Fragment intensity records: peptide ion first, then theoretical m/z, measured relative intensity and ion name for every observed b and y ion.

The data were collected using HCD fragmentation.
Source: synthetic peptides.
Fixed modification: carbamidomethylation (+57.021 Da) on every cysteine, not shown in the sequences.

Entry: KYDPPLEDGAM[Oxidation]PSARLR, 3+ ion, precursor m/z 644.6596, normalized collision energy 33
    175.119; 44 (y1)
    288.203; 11 (y2)
    292.166; 10 (b2)
    350.217; 3 (y6²⁺)
    407.193; 44 (b3)
    487.764; 17 (y9²⁺)
    504.245; 2 (b4)
    545.277; 6 (y10²⁺)
    609.798; 7 (y11²⁺)
    666.340; 7 (y12²⁺)
    699.426; 8 (y6)
    714.382; 5 (b6)
    714.867; 25 (y13²⁺)
    763.393; 100 (y14²⁺)
    820.907; 6 (y15²⁺)
    902.438; 10 (y16²⁺)
    974.520; 4 (y9)

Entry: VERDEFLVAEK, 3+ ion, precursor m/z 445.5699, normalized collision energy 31
    147.113; 43 (y1)
    223.634; 10 (y4²⁺)
    229.118; 4 (b2)
    250.627; 5 (b4²⁺)
    276.155; 24 (y2)
    315.148; 6 (b5²⁺)
    347.193; 54 (y3)
    385.219; 5 (b3)
    446.261; 100 (y4)
    500.246; 6 (b4)
    553.796; 8 (y9²⁺)
    559.345; 28 (y5)
    618.317; 36 (y10²⁺)
    629.289; 52 (b5)
    706.413; 4 (y6)
    776.357; 71 (b6)
    889.441; 26 (b7)

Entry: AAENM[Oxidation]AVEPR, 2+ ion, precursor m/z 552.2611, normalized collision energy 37
    143.081; 26 (b2)
    175.119; 8 (y1)
    272.124; 4 (b3)
    272.172; 100 (y2)
    359.681; 2 (y6²⁺)
    386.167; 2 (b4)
    401.214; 28 (y3)
    416.703; 2 (y7²⁺)
    481.224; 1 (y8²⁺)
    500.283; 28 (y4)
    516.743; 1 (y9²⁺)
    533.202; 2 (b5)
    571.320; 45 (y5)
    604.240; 1 (b6)
    703.308; 1 (b7)
    718.355; 9 (y6)
    832.398; 9 (y7)
    961.441; 4 (y8)
    1032.478; 1 (y9)

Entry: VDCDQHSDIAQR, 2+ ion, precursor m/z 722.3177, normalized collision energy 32
    175.119; 42 (y1)
    303.178; 24 (y2)
    374.215; 44 (y3)
    487.299; 34 (y4)
    490.160; 14 (b4)
    602.326; 23 (y5)
    615.270; 100 (y10²⁺)
    672.784; 86 (y11²⁺)
    689.358; 100 (y6)
    755.278; 14 (b6)
    826.417; 88 (y7)
    954.475; 23 (y8)
    957.337; 27 (b8)
    1069.502; 18 (y9)
    1070.421; 16 (b9)

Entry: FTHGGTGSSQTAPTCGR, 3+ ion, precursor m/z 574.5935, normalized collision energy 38
    175.119; 5 (y1)
    232.140; 3 (y2)
    249.123; 1 (b2)
    295.639; 18 (y5²⁺)
    331.158; 1 (y6²⁺)
    373.167; 1 (b8²⁺)
    386.182; 6 (b3)
    392.171; 9 (y3)
    416.683; 1 (b9²⁺)
    443.204; 3 (b4)
    480.712; 1 (b10²⁺)
    493.219; 17 (y4)
    500.225; 3 (b5)
    531.236; 1 (b11²⁺)
    590.271; 100 (y5)
    601.273; 5 (b6)
    640.288; 4 (y13²⁺)
    658.294; 6 (b7)
    661.309; 19 (y6)
    745.326; 9 (b8)
    762.356; 19 (y7)
    832.358; 4 (b9)
    890.415; 1 (y8)
    960.417; 3 (b10)
    1061.465; 1 (b11)
    1132.502; 1 (b12)

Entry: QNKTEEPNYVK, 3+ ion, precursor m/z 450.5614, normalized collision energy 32
    147.113; 55 (y1)
    243.109; 3 (b2)
    246.181; 22 (y2)
    262.147; 2 (y4²⁺)
    310.674; 47 (y5²⁺)
    365.672; 2 (b6²⁺)
    371.204; 3 (b3)
    409.245; 27 (y3)
    471.220; 2 (b8²⁺)
    490.240; 9 (y8²⁺)
    523.287; 26 (y4)
    554.288; 27 (y9²⁺)
    601.294; 6 (b5)
    611.309; 2 (y10²⁺)
    620.340; 100 (y5)
    730.337; 2 (b6)
    749.383; 7 (y6)
    878.425; 7 (y7)
    979.473; 12 (y8)

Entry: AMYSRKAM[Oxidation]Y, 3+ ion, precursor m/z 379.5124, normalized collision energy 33
    182.081; 92 (y1)
    203.085; 13 (b2)
    329.117; 21 (y2)
    369.192; 18 (b6²⁺)
    386.195; 100 (y6²⁺)
    467.726; 94 (y7²⁺)
    528.249; 10 (y4)
    533.246; 38 (y8²⁺)
    684.350; 8 (y5)
    737.376; 26 (b6)
    771.382; 83 (y6)
    934.445; 34 (y7)

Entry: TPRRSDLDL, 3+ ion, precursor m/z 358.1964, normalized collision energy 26
    132.102; 14 (y1)
    247.129; 2 (y2)
    357.188; 42 (b6²⁺)
    413.730; 12 (b7²⁺)
    471.244; 100 (b8²⁺)

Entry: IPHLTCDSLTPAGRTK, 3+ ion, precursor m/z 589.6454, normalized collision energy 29
    147.113; 4 (y1)
    211.144; 2 (b2)
    248.160; 3 (y2)
    315.190; 49 (y6²⁺)
    348.203; 4 (b3)
    365.714; 13 (y7²⁺)
    461.283; 8 (y4)
    461.287; 8 (b4)
    462.716; 6 (b8²⁺)
    465.772; 1 (y9²⁺)
    532.320; 11 (y5)
    569.782; 6 (b10²⁺)
    603.301; 1 (y11²⁺)
    629.373; 100 (y6)
    653.825; 2 (y12²⁺)
    653.827; 2 (b12²⁺)
    710.367; 2 (y13²⁺)
    722.365; 1 (b6)
    730.421; 15 (y7)
    778.896; 6 (y14²⁺)
    837.392; 4 (b7)
    843.505; 1 (y8)
    924.424; 16 (b8)
    1037.508; 11 (b9)
    1138.556; 4 (b10)